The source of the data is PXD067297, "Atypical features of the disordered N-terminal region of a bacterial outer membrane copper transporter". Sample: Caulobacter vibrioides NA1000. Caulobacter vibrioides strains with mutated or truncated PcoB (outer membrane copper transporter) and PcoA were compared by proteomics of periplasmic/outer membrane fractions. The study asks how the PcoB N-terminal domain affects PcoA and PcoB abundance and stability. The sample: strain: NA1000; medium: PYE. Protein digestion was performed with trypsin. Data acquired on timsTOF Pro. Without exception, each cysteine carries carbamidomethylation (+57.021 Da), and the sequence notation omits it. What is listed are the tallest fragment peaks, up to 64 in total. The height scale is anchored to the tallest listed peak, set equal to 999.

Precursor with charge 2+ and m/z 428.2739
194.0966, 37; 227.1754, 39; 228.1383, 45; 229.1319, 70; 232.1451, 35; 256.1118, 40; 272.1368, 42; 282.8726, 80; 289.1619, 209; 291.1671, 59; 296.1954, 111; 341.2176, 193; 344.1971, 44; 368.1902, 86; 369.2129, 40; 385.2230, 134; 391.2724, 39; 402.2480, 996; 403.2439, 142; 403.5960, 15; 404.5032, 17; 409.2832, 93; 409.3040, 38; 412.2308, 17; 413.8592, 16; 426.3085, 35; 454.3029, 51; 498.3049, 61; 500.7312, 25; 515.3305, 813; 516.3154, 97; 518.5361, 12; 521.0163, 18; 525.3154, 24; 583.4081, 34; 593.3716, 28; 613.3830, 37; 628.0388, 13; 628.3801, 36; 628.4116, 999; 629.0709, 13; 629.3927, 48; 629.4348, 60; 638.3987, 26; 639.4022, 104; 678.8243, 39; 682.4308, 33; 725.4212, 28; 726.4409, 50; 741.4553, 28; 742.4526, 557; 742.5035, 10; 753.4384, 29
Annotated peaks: 628.41 y6, 402.25 y4, 515.33 y5, 742.45 y7, 289.16 y3, 341.22 b3, 385.22 y4-17, 498.30 y5-17, 454.30 b4, 228.14 b2, 272.14 y3-17, 227.18 int. LI, 426.31 a4, 725.42 y7-17
Rank 1: LNLILGGR
Probability correct: 99%
Matched intensity: 71%; Cleavages seen: 5 of 7; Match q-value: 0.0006; Source protein: TonB dependent receptor (CCNA_02743, A0A0H3C9W4); Location: 496-503; Stretches of unproven order: G6-R8